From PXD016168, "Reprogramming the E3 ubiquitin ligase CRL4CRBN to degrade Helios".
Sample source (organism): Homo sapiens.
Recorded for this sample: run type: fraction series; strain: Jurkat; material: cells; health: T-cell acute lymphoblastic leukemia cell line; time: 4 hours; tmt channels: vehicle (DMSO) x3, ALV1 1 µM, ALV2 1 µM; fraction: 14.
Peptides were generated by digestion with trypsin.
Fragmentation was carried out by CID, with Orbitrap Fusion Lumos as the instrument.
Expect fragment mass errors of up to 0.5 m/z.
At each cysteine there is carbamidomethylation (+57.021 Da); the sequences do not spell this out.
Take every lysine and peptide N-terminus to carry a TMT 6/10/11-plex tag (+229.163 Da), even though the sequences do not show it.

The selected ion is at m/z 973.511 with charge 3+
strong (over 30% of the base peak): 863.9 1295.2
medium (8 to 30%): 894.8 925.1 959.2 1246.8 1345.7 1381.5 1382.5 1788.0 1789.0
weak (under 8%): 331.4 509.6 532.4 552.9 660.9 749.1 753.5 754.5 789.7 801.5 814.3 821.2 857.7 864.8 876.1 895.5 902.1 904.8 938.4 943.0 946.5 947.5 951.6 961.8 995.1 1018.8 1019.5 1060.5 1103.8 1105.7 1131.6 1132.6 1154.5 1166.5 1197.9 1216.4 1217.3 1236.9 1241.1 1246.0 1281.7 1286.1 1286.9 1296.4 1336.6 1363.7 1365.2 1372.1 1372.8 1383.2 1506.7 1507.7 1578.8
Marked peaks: y2 +RK at 532.4 | y7^2+ at 552.9 | y9^2+ +SE at 660.9 | y11 +GE at 1506.7 | y12^2+ +A at 789.7 | y14 +PI at 1788.0 | y14^2+ at 894.8 | y18^2+ at 1103.8 | y19^2+ +T at 1154.5 | y20^2+ +S at 1197.9 | y22^3+ +PP at 863.9 | b1 +T at 331.4 | b9 at 1131.6 | y11 isotope at 1507.7
Best match: TPPSTSMSIPIAGESESLQEDRK
Confidence: 99%
Molecular formula: C118[13C]8H210N30[15N]2O44S
Calculated monoisotopic mass: 2917.5108 Da
Share of listed intensity explained: 34%
Species: Homo sapiens
Neutral mass: 2917.511 Da